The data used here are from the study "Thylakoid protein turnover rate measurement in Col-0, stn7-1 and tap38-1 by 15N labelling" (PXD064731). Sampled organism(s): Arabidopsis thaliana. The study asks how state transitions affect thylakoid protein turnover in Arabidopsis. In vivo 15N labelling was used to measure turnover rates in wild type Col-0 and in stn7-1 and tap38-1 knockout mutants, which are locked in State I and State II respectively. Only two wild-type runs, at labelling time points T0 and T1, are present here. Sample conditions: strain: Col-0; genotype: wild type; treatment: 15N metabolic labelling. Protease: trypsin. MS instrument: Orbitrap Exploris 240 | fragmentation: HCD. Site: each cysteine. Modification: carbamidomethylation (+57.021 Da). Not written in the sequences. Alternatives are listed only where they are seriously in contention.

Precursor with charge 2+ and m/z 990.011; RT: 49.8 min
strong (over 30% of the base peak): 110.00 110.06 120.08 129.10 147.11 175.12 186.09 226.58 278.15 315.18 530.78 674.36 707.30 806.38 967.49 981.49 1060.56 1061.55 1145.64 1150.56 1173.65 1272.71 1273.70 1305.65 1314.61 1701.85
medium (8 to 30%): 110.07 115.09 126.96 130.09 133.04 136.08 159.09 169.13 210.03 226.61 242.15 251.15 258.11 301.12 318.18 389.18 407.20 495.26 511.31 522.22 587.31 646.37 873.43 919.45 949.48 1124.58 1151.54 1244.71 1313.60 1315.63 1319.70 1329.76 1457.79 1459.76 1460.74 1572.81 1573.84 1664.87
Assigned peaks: 120.08 F immonium | 129.10 y1-H2O | 130.09 y1-NH3 | 136.08 Y immonium | 147.11 y1 | 186.09 internal GQ | 278.15 y2 | 301.12 internal GQD | 315.18 b3 | 389.18 y3-H2O | 407.20 y3 | 495.26 b9++ | 511.31 b5 | 522.22 y4 | 530.78 b10++ | 587.31 b11++ | 646.37 a6 | 674.36 b6 | 707.30 y6 | 806.38 y7 | 919.45 y8 | 981.49 precursor-NH3++ | 1060.56 b10 | 1061.55 y10 | 1173.65 b11 | 1244.71 a12 | 1272.71 b12 | 1305.65 y12 | 1329.76 b13 | 1457.79 b14 | 1572.81 b15 | 1664.87 y15 | 1701.85 b16
Assignment: SARPVYPFAAIVGQDEMK (0.99)
Chemical formula: C89H139N23O26S; Monoisotopic mass: 1977.9982 Da; Share of listed intensity explained: 63%; Cleavages seen: 13 of 17; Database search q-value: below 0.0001